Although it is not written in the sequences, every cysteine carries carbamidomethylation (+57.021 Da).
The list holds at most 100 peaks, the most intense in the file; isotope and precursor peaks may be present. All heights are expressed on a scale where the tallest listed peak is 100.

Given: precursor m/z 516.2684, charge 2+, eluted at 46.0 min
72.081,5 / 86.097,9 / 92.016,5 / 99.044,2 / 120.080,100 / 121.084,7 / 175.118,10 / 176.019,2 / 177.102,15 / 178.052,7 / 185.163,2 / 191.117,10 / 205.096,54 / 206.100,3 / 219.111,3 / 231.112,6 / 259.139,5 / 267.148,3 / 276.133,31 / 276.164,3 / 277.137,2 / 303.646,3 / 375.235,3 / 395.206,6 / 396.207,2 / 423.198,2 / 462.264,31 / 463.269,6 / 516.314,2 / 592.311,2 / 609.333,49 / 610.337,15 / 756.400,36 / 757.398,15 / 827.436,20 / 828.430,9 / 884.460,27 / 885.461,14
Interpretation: FGAFFSVTR (99%)
Modifications: none | Calculated mass: 1030.5236 Da | Mass error: -1.3 ppm | Intensity explained: 91% | Backbone bonds with an ion: 8 of 8 | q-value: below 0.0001 | From protein: PadR family transcriptional regulator (RAM_06340, A0A9R0NSF9) | Organism: Amycolatopsis mediterranei
Peak labels: imm(V) = 72.081 | imm(F) = 120.080 | imm(F) iso1 = 121.084 | y1 = 175.118 | a2 = 177.102 | internal AF-CO = 191.117 | b2 = 205.096 | b2 iso1 = 206.100 | internal AF = 219.111 | y2-NH3 = 259.139 | b3 = 276.133 | y2 = 276.164 | b3 iso1 = 277.137 | y3 = 375.235 | a4 = 395.206 | a4 iso1 = 396.207 | b4 = 423.198 | y4 = 462.264 | y4 iso1 = 463.269 | y5-NH3 = 592.311 | y5 = 609.333 | y5 iso1 = 610.337 | y6 = 756.400 | y6 iso1 = 757.398 | y7 = 827.436 | y8 = 884.460 | y8 iso1 = 885.461

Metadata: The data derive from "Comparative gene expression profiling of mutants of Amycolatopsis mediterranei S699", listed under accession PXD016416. The sample is from Amycolatopsis mediterranei S699. Proteome profiling compares wild type Amycolatopsis mediterranei S699 with the mutant DCO#34, which produces 24-desmethylrifamycin B, at 42 h and 96 h of growth to study how rifamycin and its analog are made. A strain that does not produce the analog serves as negative control. Experimental condition: material: cells. Enzyme used for proteolysis: trypsin. These spectra were measured on Q Exactive.